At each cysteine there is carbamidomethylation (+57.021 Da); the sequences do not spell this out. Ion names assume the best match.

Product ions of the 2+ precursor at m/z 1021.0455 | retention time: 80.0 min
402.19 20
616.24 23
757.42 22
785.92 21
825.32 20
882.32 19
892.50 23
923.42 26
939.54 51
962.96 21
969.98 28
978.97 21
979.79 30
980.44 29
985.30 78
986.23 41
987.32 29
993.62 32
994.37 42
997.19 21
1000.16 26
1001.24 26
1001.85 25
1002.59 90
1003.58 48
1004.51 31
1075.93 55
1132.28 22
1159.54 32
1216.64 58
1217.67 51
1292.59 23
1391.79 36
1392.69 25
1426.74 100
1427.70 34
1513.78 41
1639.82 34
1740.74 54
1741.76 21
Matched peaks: 402.19 [y4+] | 616.24 [y6+] | 757.42 [y15++] | 825.32 [b8+] | 882.32 [b9+] | 1159.54 [y11+] | 1216.64 [y12+] | 1217.67 [y12+ isotope] | 1426.74 [y14+] | 1427.70 [y14+ isotope] | 1513.78 [y15+] | 1639.82 [b16+] | 1740.74 [b17+] | 1741.76 [b17+ isotope]
ID: GLDEISPLGPGYILDVTPGK (confidence 90%)
Modified residues: none; Elemental formula: C93H149N21O30; Calculated monoisotopic mass: 2040.0779 Da; Precursor error: -0.7 ppm; Bond coverage: 7 of 19

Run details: The protease used was trypsin. Fragmentation type: CID. Fragment m/z values are accurate only to about 0.5.